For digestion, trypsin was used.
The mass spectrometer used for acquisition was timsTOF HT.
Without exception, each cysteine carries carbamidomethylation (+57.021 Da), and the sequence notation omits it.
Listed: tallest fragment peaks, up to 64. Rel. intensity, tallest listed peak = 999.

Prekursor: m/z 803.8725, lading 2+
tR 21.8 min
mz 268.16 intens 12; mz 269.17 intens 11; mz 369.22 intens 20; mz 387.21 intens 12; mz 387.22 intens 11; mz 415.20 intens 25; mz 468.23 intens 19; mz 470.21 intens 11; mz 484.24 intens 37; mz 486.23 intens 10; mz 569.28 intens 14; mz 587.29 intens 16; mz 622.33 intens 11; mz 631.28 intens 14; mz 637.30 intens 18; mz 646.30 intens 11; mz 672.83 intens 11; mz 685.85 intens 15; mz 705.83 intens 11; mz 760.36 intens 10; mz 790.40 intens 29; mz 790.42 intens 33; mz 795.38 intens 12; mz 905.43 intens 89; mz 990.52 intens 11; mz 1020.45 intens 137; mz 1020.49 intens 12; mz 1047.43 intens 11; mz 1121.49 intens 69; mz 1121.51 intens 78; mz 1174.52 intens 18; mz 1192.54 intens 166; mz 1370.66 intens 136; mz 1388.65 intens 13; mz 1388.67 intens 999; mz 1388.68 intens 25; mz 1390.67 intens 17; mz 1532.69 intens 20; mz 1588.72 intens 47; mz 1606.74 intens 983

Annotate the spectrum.
* 790.40 = y7
* 905.43 = y8 +D
* 1020.45 = y9 +N[Deamidated]
* 1121.51 = y10 +T
* 1192.54 = y11 +A
* 646.30 = y12++ +V
* 1388.67 = y13 +P
* 760.36 = y14++ +M
* 415.20 = b4
* 486.23 = b5 +A
* 587.29 = b6 +T
* 1047.43 = b10
* 1174.52 = y11-H2O
* 637.30 = y12-H2O++
* 1370.66 = y13-H2O
* 468.23 = b5-H2O
* 569.28 = b6-H2O
* 387.21 = a4
* 1606.74 = p
* 369.22 = PVAT internal
* 484.24 = PVATN[Deamidated] internal

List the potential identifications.
SMPVATN[Deamidated]DTEEGRAK (confidence 99%)